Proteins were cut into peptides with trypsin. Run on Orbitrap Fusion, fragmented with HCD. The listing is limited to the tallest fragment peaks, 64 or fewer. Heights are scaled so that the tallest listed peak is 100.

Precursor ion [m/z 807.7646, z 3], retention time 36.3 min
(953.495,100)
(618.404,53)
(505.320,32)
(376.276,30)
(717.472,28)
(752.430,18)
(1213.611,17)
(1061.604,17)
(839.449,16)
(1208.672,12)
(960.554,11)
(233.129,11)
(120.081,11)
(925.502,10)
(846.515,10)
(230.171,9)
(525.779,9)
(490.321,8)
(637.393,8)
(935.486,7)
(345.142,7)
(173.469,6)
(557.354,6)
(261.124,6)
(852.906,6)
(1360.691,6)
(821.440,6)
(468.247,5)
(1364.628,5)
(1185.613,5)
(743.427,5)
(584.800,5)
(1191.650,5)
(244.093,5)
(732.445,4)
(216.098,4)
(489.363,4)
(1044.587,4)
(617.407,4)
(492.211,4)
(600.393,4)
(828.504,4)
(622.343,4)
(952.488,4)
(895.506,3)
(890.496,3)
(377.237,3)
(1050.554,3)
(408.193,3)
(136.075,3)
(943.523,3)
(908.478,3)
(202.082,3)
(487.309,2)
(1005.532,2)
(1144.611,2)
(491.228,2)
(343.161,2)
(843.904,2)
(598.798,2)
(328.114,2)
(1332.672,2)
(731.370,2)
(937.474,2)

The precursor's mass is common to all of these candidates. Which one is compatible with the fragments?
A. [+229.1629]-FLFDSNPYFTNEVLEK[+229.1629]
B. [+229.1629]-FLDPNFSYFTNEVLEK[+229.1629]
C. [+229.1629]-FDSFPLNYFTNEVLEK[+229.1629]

Chosen: A ([+229.1629]-FLFDSNPYFTNEVLEK[+229.1629]). Match counts for b and y ions: 16 for A, 13 for B and 12 for C.

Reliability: firm
Explained peaks:
120.081	Imm-F
136.075	Imm-Y
202.082	internal-SN
216.098	internal-TN
230.171	tag ion
233.129	internal-PY-CO
244.093	internal-NE
261.124	internal-PY
343.161	internal-NEV
345.142	internal-TNE
376.276	y1
377.237	b1
408.193	internal-PYF
487.309	y2-H2O
490.321	b2
492.211	internal-FTNE
505.320	y2
600.393	y3-H2O
618.404	y3
637.393	b3
717.472	y4
821.440	b5-H2O
828.504	y5-H2O
839.449	b5
846.515	y5
925.502	a6
935.486	b6-H2O
943.523	y6-NH3
953.495	b6
960.554	y6
1044.587	y7-NH3
1050.554	b7
1061.604	y7
1185.613	a8
1191.650	y8-NH3
1208.672	y8
1213.611	b8
1360.691	b9